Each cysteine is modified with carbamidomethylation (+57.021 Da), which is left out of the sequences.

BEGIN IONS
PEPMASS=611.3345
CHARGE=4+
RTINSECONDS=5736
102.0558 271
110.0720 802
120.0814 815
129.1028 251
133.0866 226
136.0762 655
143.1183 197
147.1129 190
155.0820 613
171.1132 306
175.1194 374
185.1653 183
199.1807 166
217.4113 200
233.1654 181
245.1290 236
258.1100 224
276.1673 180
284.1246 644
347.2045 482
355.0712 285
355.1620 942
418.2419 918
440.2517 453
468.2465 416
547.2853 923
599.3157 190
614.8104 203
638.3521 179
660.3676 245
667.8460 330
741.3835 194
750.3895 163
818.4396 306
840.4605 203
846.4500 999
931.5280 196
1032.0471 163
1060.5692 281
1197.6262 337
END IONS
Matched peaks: 175.1194 [y1+]; 276.1673 [y2+]; 347.2045 [y3+]; 418.2419 [y4+]; 547.2853 [y5+]; 660.3676 [y6+]; 818.4396 [y8+]; 931.5280 [y9+]; 1060.5692 [y10+]; 1197.6262 [y11+]; 599.3157 [y11++]; 667.8460 [y12++]; 846.4500 [y15++]; 171.1132 [b2+]; 638.3521 [b7+]; 143.1183 [a2+]; 155.0820 [internal-PG]; 245.1290 [internal-PF]; 258.1100 [internal-GEA]; 284.1246 [internal-PGE]; 355.1620 [internal-PGEA]; 468.2465 [internal-PGEAL]; 102.0558 [immonium E]; 110.0720 [immonium H]; 120.0814 [immonium F]
Peptide matches:
#1 LGIPGEALPFIHHELSALEAATR	0.99
Formula: C111H176N30O32; Precursor mass error: +0.9 ppm; Share of listed intensity explained: 75%; From protein: Oxidative stress-induced growth inhibitor 1 (OSGIN1, Q9UJX0)

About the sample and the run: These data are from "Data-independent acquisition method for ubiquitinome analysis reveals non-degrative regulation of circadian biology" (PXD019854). The material is from Homo sapiens. Conditions of this sample: strain: U2OS; material: cells; treatment: MG132 (proteasome inhibitor); dose: 10 µM; time: 4 h; medium: DMEM with 10% fetal bovine serum; extract: diGly (K-ε-GG) antibody enrichment; fraction: pool P1. Digestion of the proteins employed trypsin. Fragmentation by HCD; spectra measured on Q Exactive.